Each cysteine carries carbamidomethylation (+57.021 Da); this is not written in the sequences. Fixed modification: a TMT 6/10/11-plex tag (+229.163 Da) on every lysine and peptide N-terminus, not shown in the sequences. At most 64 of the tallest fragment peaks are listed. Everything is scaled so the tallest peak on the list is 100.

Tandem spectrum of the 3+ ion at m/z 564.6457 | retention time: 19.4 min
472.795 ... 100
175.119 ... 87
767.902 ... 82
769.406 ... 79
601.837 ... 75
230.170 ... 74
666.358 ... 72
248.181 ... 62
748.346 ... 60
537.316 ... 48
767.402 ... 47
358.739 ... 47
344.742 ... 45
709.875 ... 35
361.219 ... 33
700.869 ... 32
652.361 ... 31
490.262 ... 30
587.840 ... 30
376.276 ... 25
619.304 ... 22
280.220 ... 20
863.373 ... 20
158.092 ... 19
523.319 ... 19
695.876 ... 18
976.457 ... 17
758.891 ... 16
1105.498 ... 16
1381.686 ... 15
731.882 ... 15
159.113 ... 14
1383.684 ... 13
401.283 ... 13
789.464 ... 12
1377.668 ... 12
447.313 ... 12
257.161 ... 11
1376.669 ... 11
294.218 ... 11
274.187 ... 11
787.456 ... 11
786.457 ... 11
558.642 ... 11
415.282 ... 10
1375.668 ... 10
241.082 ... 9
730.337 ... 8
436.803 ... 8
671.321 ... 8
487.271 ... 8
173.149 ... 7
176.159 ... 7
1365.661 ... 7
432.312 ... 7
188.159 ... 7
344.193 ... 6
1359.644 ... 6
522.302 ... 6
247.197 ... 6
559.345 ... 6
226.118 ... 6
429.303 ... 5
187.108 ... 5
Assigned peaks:
y1: 175.119
y2: 274.187
y3: 361.219
y4: 490.262
y5: 619.304
y6: 748.346
y7: 863.373
y8: 976.457
y9: 1105.498
b1++: 294.218
b2++: 358.739
b3++: 415.282
b4++: 472.795
b5++: 537.316
b6++: 601.837
b7++: 666.358
b8++: 709.875
y1-NH3: 158.092
y2-NH3: 257.161
y3-NH3: 344.193
y6-H2O: 730.337
b8-H2O++: 700.869
precursor-H2O+++: 558.642
int SV-CO: 159.113
int SV: 187.108
whole tag: 230.170
Peptide: KELDEEESVR
Confidence: very high
Modified residues: only the fixed ones | Molecular formula: C66[13C]8H124N16[15N]2O26 | Theoretical neutral mass: 1690.9143 Da | Error: +0.6 ppm | Matched intensity: 55% | Bond coverage: 9 of 9 | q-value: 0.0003 | Protein: KIF-binding protein (Kifbp, Q4G074) | Species: Rattus norvegicus | Precursor neutral mass: 1690.915 Da | Residues whose order the peaks leave open: none

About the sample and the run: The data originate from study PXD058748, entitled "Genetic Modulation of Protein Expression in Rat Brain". Source organism: Rattus norvegicus. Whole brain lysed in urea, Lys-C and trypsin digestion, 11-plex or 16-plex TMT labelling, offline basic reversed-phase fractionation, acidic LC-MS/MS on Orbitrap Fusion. The sample: material: whole brain. Protease used: trypsin. Note that the data were acquired on Orbitrap Fusion with HCD fragmentation.